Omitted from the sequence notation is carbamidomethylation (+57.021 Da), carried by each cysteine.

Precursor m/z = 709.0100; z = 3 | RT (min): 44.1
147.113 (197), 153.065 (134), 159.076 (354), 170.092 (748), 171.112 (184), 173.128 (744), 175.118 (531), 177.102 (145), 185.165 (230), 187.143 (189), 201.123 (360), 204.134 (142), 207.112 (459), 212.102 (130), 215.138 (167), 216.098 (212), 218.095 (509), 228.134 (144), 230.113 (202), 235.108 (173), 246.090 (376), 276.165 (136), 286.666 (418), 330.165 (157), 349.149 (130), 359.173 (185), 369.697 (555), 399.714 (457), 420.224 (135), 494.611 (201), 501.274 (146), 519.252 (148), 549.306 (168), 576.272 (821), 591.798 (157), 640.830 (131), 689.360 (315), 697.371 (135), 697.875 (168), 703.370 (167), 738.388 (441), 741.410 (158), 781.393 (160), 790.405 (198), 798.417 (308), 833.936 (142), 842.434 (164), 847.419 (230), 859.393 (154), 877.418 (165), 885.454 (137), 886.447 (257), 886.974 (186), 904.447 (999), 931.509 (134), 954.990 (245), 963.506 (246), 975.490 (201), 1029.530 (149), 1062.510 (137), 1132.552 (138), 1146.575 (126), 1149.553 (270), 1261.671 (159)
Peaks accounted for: 175.12 -> y(1), 207.11 -> a(2), 216.10 -> SAG internal, 235.11 -> b(2), 276.17 -> y(2), 349.15 -> b(4), 519.25 -> y(4), 576.27 -> y(5), 689.36 -> y(6), 790.41 -> y(7), 847.42 -> y(8), 859.39 -> b(10)-H2O, 877.42 -> b(10), 886.45 -> y(9)-H2O, 904.45 -> y(9), 975.49 -> y(10), 1062.51 -> y(11), 1149.55 -> y(12)
Top hit: AYGGVGDASVVSSAGGTLGENTR (prob. 99%)
Mods: none
Elemental formula: C87H141N27O35
Calculated mass: 2124.0083 Da
Protein match: PDZ domain-containing protein (PHATRDRAFT_47657, B7G4F8)
Protein positions: 440-462
Organism: Phaeodactylum tricornutum

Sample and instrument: The sample material stems from Phaeodactylum tricornutum. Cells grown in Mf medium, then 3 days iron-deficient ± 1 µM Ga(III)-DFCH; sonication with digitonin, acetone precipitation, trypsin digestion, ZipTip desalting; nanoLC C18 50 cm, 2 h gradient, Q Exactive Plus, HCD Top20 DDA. The protease here was trypsin. The instrument in this experiment was Q Exactive Plus.